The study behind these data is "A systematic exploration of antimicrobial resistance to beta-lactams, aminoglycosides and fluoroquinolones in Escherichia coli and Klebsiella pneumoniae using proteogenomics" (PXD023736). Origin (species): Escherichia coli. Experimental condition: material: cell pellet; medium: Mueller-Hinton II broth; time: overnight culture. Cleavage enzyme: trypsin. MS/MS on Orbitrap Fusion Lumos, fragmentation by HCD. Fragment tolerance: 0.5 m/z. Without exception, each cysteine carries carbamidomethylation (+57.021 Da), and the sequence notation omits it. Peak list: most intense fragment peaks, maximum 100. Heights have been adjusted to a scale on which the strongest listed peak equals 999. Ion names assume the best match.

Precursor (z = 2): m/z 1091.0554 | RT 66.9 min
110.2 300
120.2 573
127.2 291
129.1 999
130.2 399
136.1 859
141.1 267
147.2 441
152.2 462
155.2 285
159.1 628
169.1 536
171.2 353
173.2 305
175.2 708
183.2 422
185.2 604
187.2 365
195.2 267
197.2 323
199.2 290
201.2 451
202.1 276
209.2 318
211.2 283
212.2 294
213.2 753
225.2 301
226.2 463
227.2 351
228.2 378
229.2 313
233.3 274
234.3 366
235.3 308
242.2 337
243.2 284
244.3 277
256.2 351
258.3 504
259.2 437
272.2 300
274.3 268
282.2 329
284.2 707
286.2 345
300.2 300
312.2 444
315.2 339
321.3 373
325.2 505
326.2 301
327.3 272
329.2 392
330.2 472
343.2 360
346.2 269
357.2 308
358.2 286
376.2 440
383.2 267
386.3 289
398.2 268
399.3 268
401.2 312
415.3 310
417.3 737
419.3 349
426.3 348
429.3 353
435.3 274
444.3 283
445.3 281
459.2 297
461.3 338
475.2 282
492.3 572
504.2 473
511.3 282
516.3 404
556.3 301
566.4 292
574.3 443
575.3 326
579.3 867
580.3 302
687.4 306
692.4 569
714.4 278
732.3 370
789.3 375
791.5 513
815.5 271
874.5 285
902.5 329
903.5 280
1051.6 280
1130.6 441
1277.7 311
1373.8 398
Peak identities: 110.2 = imm H | 120.2 = imm F | 129.1 = y1-H2O | 147.2 = y1 | 155.2 = b2-H2O | 173.2 = b2 | 234.3 = y2 | 256.2 = b3-H2O | 274.3 = b3 | 321.3 = y3 | 343.2 = b4-H2O | 435.3 = y4 | 475.2 = y5-NH3 | 492.3 = y5 | 579.3 = y6 | 580.3 = y6 13C | 692.4 = y7 | 714.4 = b7-H2O | 732.3 = b7 | 789.3 = b8 | 791.5 = y8 | 874.5 = a9 | 902.5 = b9 | 1051.6 = y10 | 1130.6 = b11 | 1277.7 = b12
Call: DGTSFSHGLIDFIVLSGNSSK 0.90
PTMs: none
Monoisotopic mass: 2180.0750 Da
Backbone bonds with an ion: 15 of 20
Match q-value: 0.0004
From protein: PTS system glucose-specific EIICB component (ptsG, P69788)
Protein's organism: Escherichia coli
Measured neutral mass: 2180.096 Da